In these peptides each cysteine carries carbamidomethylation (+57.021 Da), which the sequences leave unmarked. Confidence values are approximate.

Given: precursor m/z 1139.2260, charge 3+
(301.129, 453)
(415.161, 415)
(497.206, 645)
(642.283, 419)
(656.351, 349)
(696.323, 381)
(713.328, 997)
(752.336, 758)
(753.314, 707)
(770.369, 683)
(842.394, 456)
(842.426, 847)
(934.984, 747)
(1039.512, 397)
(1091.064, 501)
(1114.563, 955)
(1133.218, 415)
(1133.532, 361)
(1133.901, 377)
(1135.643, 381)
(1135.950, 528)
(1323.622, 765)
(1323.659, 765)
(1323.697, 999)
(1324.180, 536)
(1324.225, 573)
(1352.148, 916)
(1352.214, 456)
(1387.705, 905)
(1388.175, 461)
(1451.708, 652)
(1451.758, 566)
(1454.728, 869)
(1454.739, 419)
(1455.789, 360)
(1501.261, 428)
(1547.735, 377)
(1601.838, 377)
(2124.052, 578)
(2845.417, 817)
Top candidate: no confident match

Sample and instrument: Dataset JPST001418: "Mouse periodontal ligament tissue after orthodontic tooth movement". Origin (species): Mus musculus. PFA-fixed, EDTA-decalcified cryosections, laser microdissection; SDS extraction, in-gel trypsin digestion; nanoLC C18 40-min gradient on TripleTOF 5600+, data-dependent acquisition, triplicate injections; Mascot search, spectral counting. The protease used was trypsin. Recorded on TripleTOF 5600.